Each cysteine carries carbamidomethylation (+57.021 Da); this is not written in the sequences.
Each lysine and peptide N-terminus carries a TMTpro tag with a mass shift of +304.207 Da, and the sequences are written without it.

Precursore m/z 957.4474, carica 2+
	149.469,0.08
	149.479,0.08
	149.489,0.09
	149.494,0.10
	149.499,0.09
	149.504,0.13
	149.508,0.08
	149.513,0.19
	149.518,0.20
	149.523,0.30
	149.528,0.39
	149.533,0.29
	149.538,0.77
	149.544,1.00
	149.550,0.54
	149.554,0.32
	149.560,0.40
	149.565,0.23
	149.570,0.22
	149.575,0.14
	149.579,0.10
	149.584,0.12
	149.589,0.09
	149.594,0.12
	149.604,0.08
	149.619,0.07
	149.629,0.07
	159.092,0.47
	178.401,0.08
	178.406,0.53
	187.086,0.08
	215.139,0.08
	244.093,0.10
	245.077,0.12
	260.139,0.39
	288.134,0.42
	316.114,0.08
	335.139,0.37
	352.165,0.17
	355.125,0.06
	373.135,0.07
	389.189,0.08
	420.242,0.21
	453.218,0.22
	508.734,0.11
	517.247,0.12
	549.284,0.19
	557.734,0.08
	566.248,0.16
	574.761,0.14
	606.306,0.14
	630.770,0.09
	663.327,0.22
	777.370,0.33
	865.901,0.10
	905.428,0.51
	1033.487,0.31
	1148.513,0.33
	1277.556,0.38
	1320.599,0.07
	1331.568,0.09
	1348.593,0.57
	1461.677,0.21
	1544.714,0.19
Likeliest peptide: DEGGNQQDEAITWF 99%
Formula: C77[13C]7H121N19[15N]2O30
Calculated monoisotopic mass: 1912.8764 Da
Share of listed intensity explained: 35%
Protein: Bifunctional arginine demethylase and lysyl-hydroxylase JMJD6 (JMJD6, Q6NYC1)
Residues: 223-236
Termini: one end was not made by the enzyme
Matched peaks:
159.092: immonium W
244.093: int EGG
316.114: int DEA
352.165: y2
355.125: int QDE-H2O
373.135: int QDE
420.242: b1
453.218: y3
549.284: b2
606.306: b3
663.327: b4
777.370: b5
905.428: b6
1033.487: b7
1148.513: b8
1277.556: b9
1320.599: a10
1331.568: b10-NH3
1348.593: b10
1461.677: b11
1544.714: b12-H2O

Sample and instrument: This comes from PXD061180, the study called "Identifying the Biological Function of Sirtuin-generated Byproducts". The sample analysed here came from Homo sapiens. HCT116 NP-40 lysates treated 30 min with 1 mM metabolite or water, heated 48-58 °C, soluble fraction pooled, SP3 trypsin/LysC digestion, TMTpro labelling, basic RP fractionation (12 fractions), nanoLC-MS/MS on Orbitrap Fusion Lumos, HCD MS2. Sample conditions: strain: HCT116; material: cell lysate; extract: soluble fraction after 48-58 °C heat gradient; multiplexed treatments: water control, O-acetyl-ADP-ribose, ADP-ribose, nicotinamide, NAD, AMP (1 mM each). Digest: trypsin. These are HCD spectra acquired on Orbitrap Fusion Lumos.